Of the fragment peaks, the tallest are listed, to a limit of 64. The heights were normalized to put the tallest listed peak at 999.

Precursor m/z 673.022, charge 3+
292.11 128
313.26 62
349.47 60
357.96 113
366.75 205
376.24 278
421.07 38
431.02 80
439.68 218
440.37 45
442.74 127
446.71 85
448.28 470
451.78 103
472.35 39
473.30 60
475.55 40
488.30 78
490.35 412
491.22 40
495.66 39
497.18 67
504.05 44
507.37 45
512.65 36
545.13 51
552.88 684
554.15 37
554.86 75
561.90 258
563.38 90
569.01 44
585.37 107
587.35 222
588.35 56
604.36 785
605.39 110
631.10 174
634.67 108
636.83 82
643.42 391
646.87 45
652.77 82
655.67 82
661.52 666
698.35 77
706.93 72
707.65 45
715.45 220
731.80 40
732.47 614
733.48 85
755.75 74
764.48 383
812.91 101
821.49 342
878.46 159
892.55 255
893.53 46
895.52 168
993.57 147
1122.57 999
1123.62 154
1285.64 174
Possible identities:
* [TMT6plex]-IELFC[Carbamidomethyl]TEYQNNK[TMT6plex], 0.99
PTMs: a TMT 6/10/11-plex tag on the N-terminus, carbamidomethylation on C5 and a TMT 6/10/11-plex tag on K12
Calculated mass: 2016.0392 Da
Matched intensity: 72%
Bond coverage: 7 of 11
Protein's organism: Homo sapiens
Stretches of unproven order: I1-L3, F4-C5, Y8-Q9
Fragment matches: y4++ or b4++ 366.75 | y1 376.24 | y5++ 448.28 | y2-NH3 473.30 | b6-H2O++ 488.30 | y2 490.35 | y2 13C 491.22 | y6++ 512.65 | b7-H2O++ 552.88 | b7++ 561.90 | y7++ 563.38 | b3 585.37 | y3-NH3 587.35 | y3-NH3 13C 588.35 | y3 604.36 | y3 13C 605.39 | y8++ or b8++ 643.42 | b9-H2O++ 698.35 | y4-NH3 or b4-NH3 715.45 | y4 or b4 732.47 | b10++ 764.48 | b11++ 821.49 | y5-NH3 878.46 | b5 892.55 | b5 13C 893.53 | y5 895.52 | b6 993.57 | b7 1122.57 | b7 13C 1123.62 | y8 or b8 1285.64

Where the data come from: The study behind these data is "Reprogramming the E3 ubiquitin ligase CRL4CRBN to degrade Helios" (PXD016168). Organism: Homo sapiens. Recorded for this sample: run type: fraction series; strain: Jurkat; material: cells; health: T-cell acute lymphoblastic leukemia cell line; time: 4 hours; tmt channels: vehicle (DMSO) x3, ALV1 1 µM, ALV2 1 µM; fraction: 9. Enzyme: trypsin. Precursors were fragmented using CID; instrument: Orbitrap Fusion Lumos. Fragment m/z values are accurate only to about 0.5.